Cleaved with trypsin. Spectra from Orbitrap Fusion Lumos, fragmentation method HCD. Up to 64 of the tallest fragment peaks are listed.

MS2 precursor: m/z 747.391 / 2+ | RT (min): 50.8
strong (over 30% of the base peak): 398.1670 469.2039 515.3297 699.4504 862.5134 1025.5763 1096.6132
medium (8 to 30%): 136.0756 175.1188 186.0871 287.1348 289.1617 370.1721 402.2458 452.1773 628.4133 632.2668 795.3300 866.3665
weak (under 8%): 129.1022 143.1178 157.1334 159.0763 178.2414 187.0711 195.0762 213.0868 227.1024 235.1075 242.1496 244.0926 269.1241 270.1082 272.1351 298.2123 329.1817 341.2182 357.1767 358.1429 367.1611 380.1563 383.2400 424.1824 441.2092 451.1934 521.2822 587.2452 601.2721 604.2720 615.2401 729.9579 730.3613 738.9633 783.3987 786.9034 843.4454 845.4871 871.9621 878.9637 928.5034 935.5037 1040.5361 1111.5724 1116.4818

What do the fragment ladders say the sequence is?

In neutral form, the 2+ precursor at m/z 747.391 has a mass of 1492.767 Da.

y series (read from the C-terminus; start 19.018, water plus a proton):
y1 175.1188: +156.1010 = R
y2 289.1617: +114.0429 = N
y3 402.2458: +113.0841 = L/I
y4 515.3297: +113.0839 = L/I
y5 628.4133: +113.0836 = L/I
y6 699.4504: +71.0371 = A
y7 862.5134: +163.0630 = Y
y8 1025.5763: +163.0629 = Y
y9 1096.6132: +71.0369 = A
Gap from the last y ion to MH+: 397.16 = a gap that this step does not resolve

In the b series, reading runs from the N-terminus and begins at a proton (1.007):
b2 213.0868: +212.0795 = a gap consistent with D + P
b3 270.1082: +57.0214 = G
b4 398.1670: +128.0588 = Q
b5 469.2039: +71.0369 = A
b6 632.2668: +163.0629 = Y
b7 795.3300: +163.0632 = Y
b8 866.3665: +71.0365 = A

Reading, N- to C-terminus: <gap 212.0795>GQAYYALLLNR (unresolved stretches are given as masses). Leu and Ile weigh the same, so both are written L.

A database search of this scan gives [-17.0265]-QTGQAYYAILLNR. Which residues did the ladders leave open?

- [-17.0265]-QT: calculated 212.080, observed 212.0795
Whole peptide: calculated 1492.767 Da, measured 1492.767.

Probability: 0.99
Fragment ions: 175.1188: y1; 289.1617: y2; 402.2458: y3; 515.3297: y4; 628.4133: y5; 699.4504: y6; 862.5134: y7; 1025.5763: y8; 1096.6132: y9; 213.0868: b2; 270.1082: b3; 398.1670: b4; 469.2039: b5; 632.2668: b6; 795.3300: b7; 866.3665: b8; 272.1351: y2-NH3; 845.4871: y7-NH3; 195.0762: b2-H2O; 380.1563: b4-H2O; 451.1934: b5-H2O; 452.1773: b5-NH3; 615.2401: b6-NH3; 370.1721: a4; 441.2092: a5; 604.2720: a6; 159.0763: internal TG; 186.0871: internal GQ; 235.1075: internal AY; 269.1241: internal TGQ-H2O; 287.1348: internal TGQ; 298.2123: internal AIL; 341.2182: internal LLN; 136.0756: immonium Y